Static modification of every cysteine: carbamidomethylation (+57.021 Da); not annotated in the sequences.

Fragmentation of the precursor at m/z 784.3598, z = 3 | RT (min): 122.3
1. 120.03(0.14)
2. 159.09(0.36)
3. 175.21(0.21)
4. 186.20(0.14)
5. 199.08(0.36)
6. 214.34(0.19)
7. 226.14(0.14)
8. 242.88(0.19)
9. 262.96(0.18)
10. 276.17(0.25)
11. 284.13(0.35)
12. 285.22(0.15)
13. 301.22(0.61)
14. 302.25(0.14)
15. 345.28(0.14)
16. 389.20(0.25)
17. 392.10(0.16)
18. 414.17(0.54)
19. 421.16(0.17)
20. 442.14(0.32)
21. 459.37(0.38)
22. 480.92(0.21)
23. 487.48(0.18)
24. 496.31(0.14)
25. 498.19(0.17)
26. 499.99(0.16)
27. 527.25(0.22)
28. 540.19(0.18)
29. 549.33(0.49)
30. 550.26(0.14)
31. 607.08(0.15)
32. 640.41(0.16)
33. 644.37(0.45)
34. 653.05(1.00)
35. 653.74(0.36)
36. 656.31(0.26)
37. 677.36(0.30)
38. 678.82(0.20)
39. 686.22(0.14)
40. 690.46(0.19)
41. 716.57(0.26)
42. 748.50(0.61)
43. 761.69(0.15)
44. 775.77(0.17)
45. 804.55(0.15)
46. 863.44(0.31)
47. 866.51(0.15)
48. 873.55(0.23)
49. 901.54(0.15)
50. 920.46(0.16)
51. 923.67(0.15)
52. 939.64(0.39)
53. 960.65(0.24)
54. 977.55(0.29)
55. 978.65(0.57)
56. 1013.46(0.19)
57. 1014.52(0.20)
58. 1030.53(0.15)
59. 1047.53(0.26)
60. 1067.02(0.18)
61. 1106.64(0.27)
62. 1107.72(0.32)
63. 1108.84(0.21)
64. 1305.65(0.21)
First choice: WNILEFDEPTENDAQCLTR
ID confidence: 0.99
Formula: C101H151N27O36S; Explained intensity: 45%; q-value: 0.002; Protein match: Coagulation factor V (F5, P12259); Position in protein: 485-503; Residues whose order the peaks leave open: W1-N2, F6-E8, P9-T10
Explained peaks: 120.03: F immonium, 159.09: W immonium, 175.21: y1, 276.17: y2, 284.13: b2-NH3, 301.22: b2, 389.20: y3, 414.17: b3, 527.25: b4, 549.33: y4, 550.26: y4 iso1, 653.05: y11++, 656.31: b5, 677.36: y5, 678.82: b11-H2O++, 748.50: y6, 863.44: y7, 901.54: b7-NH3, 977.55: y8, 1030.53: b8-NH3, 1047.53: b8, 1106.64: y9

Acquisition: Species of origin: Homo sapiens. Sample conditions: material: neuron-derived exosomes from blood plasma; extract: L1CAM immunocapture, S-trap tryptic digest. Enzymatic digestion was performed using trypsin. The measurements used Orbitrap Fusion as the mass spectrometer and HCD for fragmentation. Fragment m/z values are accurate only to about 0.5.